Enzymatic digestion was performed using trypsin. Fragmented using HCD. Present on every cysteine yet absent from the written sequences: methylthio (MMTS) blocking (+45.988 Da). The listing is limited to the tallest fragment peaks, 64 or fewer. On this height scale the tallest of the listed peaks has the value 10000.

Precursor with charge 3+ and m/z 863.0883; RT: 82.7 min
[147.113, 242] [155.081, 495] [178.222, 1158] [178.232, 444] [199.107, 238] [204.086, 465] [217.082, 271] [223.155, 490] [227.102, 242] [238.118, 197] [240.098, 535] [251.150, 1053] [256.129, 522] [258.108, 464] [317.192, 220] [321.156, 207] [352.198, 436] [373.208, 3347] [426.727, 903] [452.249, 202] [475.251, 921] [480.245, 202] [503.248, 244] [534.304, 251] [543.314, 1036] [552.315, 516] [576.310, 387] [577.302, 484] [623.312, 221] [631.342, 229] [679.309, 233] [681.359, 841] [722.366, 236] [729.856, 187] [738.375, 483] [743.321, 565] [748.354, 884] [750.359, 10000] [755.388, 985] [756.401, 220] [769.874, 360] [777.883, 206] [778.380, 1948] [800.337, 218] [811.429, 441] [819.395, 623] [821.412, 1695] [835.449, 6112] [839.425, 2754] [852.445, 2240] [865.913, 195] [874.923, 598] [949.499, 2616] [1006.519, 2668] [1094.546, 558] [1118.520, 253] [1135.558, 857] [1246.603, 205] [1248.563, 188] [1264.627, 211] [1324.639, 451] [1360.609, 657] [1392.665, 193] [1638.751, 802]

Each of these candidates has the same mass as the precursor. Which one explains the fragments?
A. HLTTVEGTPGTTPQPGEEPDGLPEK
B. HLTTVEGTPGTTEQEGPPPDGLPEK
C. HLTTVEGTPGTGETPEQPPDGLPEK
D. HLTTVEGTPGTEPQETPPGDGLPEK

Answer: B

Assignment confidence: secure
Fragment matches:
- y1, 147.11
- int PG, 155.08
- int TP, 199.11
- a2, 223.16
- int PE, 227.10
- int GTP-H2O, 238.12
- int EQ-H2O, 240.10
- b2, 251.15
- int GTP, 256.13
- int EQ, 258.11
- b3, 352.20
- y3, 373.21
- y8^2+, 426.73
- y9^2+, 475.25
- int PPDGL, 480.25
- b5-H2O, 534.30
- y5, 543.31
- b5, 552.32
- int PPPDGL, 577.30
- y12-H2O^2+, 623.31
- b6, 681.36
- b7, 738.38
- y7, 755.39
- a8, 811.43
- b8-H2O, 821.41
- b8, 839.43
- y8, 852.45
- y17-H2O^2+, 865.91
- y17^2+, 874.92
- y9, 949.50
- y10, 1006.52
- b11, 1094.55
- y11, 1135.56
- y12-NH3, 1246.60
- b13, 1324.64
- y13, 1392.67
- b16, 1638.75